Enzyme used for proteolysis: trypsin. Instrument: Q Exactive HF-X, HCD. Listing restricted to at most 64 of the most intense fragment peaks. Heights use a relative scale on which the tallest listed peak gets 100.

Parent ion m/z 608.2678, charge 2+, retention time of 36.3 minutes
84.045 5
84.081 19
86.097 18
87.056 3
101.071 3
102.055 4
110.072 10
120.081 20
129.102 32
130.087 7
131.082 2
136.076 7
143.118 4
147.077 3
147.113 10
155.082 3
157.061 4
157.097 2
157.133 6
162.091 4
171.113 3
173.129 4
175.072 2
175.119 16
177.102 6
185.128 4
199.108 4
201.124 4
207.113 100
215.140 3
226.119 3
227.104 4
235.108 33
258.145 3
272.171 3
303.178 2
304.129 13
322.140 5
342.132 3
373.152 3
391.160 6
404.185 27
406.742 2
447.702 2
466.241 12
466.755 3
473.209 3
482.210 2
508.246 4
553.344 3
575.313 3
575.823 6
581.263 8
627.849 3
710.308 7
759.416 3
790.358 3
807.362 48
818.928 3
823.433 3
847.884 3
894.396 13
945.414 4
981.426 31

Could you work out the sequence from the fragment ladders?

The 2+ precursor at m/z 608.2678 corresponds to a neutral mass of 1214.521 Da.

The y series goes from the C-terminus, and its starting value is water plus a proton (19.018):
y1 175.119: +156.101 = R
y2 303.178: +128.059 = Q
y3 466.241: +163.063 = Y
y4 581.263: +115.022 = D
y5 710.308: +129.045 = E
y6 807.362: +97.054 = P
y7 894.396: +87.034 = S
y8 981.426: +87.030 = S
Spacing between the final y ion and MH+: 234.10 = a gap that may be A + Y, or F + S, or H + P (this step gives no order)

b-ion ladder, read starting at the N-terminus, from a single proton (1.007):
b2 235.108: +234.101 = a gap that may be A + Y, or F + S, or H + P (this step gives no order)
b3 322.140: +87.032 = S

Reading, N- to C-terminus: <gap 234.101>SSPEDYQR (unresolved stretches are given as masses).

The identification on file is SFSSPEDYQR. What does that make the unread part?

234.101: SF, 234.100 by calculation
The peptide's calculated mass is 1214.520 Da.

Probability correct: 0.99
Identified fragments:
| m/z | ion |
|---|---|
| 175.119 | y_1 |
| 303.178 | y_2 |
| 466.241 | y_3 |
| 581.263 | y_4 |
| 710.308 | y_5 |
| 807.362 | y_6 |
| 404.185 | y_6++ |
| 894.396 | y_7 |
| 447.702 | y_7++ |
| 981.426 | y_8 |
| 235.108 | b_2 |
| 322.140 | b_3 |
| 482.210 | y_8-H2O++ |
| 304.129 | b_3-H2O |
| 391.160 | b_4-H2O |
| 207.113 | a_2 |
| 147.077 | internal SS-CO |
| 157.061 | internal SS-H2O |
| 175.072 | internal SS |
| 199.108 | internal PE-CO |
| 227.104 | internal PE |
| 342.132 | internal PED |
| 84.045 | imm(E-H2O) |
| 101.071 | imm(Q) |
| 102.055 | imm(E) |
| 120.081 | imm(F) |
| 136.076 | imm(Y) |